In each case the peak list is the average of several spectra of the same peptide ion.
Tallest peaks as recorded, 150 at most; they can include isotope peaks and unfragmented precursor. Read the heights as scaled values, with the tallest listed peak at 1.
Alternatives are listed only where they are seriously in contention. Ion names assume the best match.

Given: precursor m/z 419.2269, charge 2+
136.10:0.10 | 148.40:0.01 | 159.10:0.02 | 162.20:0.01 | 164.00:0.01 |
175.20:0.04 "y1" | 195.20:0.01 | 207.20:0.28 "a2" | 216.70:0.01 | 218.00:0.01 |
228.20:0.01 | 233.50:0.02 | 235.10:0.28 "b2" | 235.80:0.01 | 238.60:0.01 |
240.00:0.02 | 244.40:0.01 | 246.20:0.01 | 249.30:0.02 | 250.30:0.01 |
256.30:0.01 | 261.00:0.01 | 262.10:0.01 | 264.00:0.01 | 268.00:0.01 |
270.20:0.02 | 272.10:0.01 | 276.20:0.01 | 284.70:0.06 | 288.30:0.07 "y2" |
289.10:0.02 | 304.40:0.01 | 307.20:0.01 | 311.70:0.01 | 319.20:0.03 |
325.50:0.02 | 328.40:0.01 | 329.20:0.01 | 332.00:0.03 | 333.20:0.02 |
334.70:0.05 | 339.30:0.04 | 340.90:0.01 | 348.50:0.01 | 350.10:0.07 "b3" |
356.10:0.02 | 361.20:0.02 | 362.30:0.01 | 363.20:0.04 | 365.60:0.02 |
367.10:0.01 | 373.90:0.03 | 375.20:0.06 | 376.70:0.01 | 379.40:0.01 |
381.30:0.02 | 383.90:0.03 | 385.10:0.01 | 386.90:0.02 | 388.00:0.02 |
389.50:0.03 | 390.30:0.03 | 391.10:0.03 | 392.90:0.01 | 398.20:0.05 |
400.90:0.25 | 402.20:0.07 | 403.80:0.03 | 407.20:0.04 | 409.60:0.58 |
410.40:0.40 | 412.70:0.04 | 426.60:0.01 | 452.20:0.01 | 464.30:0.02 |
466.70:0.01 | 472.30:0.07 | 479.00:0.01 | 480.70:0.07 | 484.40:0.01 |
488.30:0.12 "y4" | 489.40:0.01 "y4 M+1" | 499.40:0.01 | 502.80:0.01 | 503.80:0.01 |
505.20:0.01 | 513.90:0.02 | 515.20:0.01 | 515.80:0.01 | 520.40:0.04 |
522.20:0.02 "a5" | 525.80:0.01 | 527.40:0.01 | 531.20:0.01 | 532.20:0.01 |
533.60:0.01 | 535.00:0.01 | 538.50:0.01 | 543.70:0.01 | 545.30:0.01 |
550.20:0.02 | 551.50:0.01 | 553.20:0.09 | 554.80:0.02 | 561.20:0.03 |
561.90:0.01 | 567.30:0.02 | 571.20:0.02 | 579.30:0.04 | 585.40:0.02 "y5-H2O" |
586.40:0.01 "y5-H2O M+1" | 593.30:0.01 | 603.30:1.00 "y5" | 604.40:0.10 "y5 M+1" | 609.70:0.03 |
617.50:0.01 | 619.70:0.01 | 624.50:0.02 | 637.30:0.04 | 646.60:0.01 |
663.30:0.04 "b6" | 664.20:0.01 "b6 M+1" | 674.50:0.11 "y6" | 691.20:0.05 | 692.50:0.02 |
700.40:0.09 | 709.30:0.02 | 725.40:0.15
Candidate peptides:
#1 YADSILR, almost certain
Mods: none; Calculated mass: 836.4392 Da; Organism: Schizosaccharomyces pombe; Order not shown by the fragments: S4-I5

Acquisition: The sample under study is from Schizosaccharomyces pombe. MS/MS fragmentation: CID. Expect fragment mass errors of up to 0.5 m/z.